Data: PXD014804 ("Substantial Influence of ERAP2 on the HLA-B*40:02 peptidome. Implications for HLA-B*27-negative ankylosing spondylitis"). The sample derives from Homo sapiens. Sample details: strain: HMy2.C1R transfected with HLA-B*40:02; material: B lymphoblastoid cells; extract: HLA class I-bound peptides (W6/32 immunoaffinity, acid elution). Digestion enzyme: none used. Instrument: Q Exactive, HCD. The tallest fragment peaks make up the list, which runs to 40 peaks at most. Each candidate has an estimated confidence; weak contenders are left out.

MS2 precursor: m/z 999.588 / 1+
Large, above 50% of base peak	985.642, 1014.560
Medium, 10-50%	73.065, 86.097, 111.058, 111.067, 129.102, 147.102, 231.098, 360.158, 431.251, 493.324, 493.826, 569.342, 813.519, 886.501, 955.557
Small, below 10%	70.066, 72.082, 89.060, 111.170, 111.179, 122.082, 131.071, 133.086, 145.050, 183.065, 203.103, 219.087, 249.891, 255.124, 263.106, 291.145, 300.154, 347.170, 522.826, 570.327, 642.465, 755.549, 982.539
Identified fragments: 431.251 is y4 | 813.519 is y7 | 300.154 is b3 | 569.342 is b5 | 570.327 is y5-NH3 | 982.539 is prec-NH3 | 70.066 is P immonium | 86.097 is L/I immonium
First choice: GELIRPTTL (0.90)
Modified residues: none; Chemical formula: C44H78N12O14; Calculated monoisotopic mass: 998.5760 Da; Explained intensity: 17%; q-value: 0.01; Source protein: E3 SUMO-protein ligase PIAS3 (PIAS3, Q9Y6X2); Protein positions: 139-147